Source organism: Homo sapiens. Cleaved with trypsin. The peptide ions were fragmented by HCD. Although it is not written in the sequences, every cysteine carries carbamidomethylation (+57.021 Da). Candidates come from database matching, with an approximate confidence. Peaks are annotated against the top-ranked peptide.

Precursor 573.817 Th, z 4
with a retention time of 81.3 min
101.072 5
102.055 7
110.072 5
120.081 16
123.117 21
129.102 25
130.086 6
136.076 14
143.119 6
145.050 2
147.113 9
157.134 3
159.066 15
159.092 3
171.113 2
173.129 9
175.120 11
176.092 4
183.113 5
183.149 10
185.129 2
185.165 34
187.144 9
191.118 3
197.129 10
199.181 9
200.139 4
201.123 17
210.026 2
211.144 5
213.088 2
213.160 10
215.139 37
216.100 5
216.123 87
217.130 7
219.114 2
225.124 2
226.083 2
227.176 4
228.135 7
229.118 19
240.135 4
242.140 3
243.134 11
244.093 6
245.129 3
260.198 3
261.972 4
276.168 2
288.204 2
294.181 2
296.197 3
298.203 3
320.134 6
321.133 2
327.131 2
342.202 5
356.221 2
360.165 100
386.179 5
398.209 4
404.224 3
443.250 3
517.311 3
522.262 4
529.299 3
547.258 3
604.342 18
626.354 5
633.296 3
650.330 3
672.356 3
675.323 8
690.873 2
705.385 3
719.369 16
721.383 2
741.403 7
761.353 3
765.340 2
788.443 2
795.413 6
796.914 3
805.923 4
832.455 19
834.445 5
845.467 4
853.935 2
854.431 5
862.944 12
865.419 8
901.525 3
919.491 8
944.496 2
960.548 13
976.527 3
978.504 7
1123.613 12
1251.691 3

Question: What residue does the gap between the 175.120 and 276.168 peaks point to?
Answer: With a residue mass of 101.048, threonine (T) matches the gap of 101.048.

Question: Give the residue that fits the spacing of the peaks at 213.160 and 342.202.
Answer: Gap of 129.042 observed, consistent with residue mass 129.043 for glutamate (E).

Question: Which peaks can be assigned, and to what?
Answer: 101.07 [immonium Q]; 102.06 [immonium E]; 136.08 [immonium Y]; 175.12 [y1]; 185.17 [a2]; 213.16 [b2]; 276.17 [y2]; 342.20 [b3]; 356.22 [internal ELL]; 404.22 [y3]; 517.31 [y4]; 604.34 [y5]; 626.35 [y10^2+]; 690.87 [y11^2+]; 719.37 [y6]; 741.40 [y12^2+]; 796.91 [y13-H2O^2+]; 805.92 [y13^2+]; 832.46 [y7]; 853.94 [y14-H2O^2+]; 854.43 [y14-NH3^2+]; 862.94 [y14^2+]; 919.49 [y15^2+]; 960.55 [y8]; 1123.61 [y9]

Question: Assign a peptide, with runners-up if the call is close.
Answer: {"IVELLNETEKYKLDSLQTR": 0.99}

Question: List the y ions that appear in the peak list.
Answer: y1, y2, y3, y4, y5, y6, y7, y8, y9, y10, y11, y12, y13, y14 and y15.